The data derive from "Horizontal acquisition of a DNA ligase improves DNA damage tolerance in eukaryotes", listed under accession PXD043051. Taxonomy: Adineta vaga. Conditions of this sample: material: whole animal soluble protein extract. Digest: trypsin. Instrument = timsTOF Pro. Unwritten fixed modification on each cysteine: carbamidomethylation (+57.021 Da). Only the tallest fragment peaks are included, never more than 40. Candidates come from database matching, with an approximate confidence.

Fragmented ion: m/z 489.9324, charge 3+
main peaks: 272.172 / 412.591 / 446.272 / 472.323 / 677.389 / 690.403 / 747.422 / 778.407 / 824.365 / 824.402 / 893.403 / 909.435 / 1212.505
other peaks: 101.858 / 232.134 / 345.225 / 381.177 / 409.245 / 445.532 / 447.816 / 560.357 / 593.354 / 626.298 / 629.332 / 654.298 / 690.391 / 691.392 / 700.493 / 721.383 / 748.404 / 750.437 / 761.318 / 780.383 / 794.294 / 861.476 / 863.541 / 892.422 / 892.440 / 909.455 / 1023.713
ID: NLGHWLGMITIGR 99%
Mods: none
Molecular formula: C66H106N20O16S
Calculated mass: 1466.7816 Da
Mass error: -4.3 ppm
Intensity explained: 35%
Bonds covered: 6 of 12
Measured neutral mass: 1466.775 Da
Order not fixed by the main ion series: L2-L6, I11-R13
Marked peaks: 345.225 (y(3)) | 446.272 (y(4)) | 677.389 (y(12)²⁺) | 690.391 (y(6)) | 721.383 (b(6)) | 747.422 (y(7)) | 778.407 (b(7)) | 892.422 (b(8)-NH3) | 909.435 (b(8))